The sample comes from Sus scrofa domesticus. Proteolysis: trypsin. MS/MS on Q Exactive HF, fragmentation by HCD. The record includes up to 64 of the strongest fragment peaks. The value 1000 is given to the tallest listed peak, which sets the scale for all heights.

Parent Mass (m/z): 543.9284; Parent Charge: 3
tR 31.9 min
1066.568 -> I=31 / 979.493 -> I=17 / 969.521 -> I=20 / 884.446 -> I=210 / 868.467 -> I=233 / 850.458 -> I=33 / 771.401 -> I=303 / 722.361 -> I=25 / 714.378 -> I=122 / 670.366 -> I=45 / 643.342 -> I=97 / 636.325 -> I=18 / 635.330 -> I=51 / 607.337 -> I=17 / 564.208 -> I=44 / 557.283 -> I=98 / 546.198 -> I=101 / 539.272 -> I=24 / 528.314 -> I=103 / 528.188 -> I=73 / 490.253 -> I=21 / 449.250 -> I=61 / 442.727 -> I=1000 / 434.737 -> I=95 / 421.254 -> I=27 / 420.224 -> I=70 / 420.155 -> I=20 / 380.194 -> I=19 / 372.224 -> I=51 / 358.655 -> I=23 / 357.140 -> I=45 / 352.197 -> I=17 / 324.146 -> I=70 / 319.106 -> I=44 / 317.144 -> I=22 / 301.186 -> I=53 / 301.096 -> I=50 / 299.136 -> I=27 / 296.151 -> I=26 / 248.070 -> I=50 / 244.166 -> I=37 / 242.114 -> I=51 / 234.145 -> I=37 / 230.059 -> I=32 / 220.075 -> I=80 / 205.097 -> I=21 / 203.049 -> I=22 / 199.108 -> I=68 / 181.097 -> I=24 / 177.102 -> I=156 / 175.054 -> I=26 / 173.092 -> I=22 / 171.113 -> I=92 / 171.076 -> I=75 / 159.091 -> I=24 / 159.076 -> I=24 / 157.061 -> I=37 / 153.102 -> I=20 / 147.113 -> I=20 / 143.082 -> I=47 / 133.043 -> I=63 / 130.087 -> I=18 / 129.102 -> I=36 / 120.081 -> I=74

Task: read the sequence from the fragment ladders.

The precursor m/z of 543.9284 at charge 3+ translates to a neutral mass of 1628.763 Da.

y ladder, read from the C-terminal end, beginning with water plus a proton (19.018):
y1 147.113: +128.095 = K
y2 234.145: +87.032 = S
y3 420.224: +186.079 = W
y4 557.283: +137.059 = H
y5 670.366: +113.083 = L/I
y7 868.467: +198.101 = maybe P + T; order not shown
y8 969.521: +101.054 = T
y9 1066.568: +97.047 = P
Last y ion to whole peptide (MH+): 563.20 = a gap, not read here

Here is the b series, read from the N-terminus and starting from a proton (1.007):
b2 248.070: +247.063 = maybe C(+57.02) + S; order not shown
b3 319.106: +71.036 = A
b4 420.155: +101.049 = T
b6 564.208: +144.053 = maybe G + S; order not shown

Reading, N- to C-terminus: [247.063]AT[144.053]PT[198.101]LHWSK (unresolved stretches are given as masses). I and L are not distinguished.

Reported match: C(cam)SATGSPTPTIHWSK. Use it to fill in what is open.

Gap 247.063 -> C(cam)S (247.063)
Gap 144.053 -> GS (144.053)
Gap 198.101 -> PT (198.100)
Whole peptide: calculated 1628.762 Da, measured 1628.763.

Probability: 99%
Annotated peaks:
- y1, 147.113
- y2, 234.145
- y3, 420.224
- y4, 557.283
- y5, 670.366
- y7, 868.467
- y7^2, 434.737
- y8, 969.521
- y9, 1066.568
- b2, 248.070
- b3, 319.106
- b4, 420.155
- b6, 564.208
- y1-H2O, 129.102
- y1-NH3, 130.087
- y4-H2O, 539.272
- y7-H2O, 850.458
- b2-H2O, 230.059
- b3-H2O, 301.096
- b6-H2O, 546.198
- a1, 133.043
- a2, 220.075
- GSP internal, 242.114
- SATG internal, 317.144
- TIH internal, 352.197
- PTIH internal, 449.250
- PTIHW internal, 635.330
- PTIHWS internal, 722.361
- immonium W, 159.091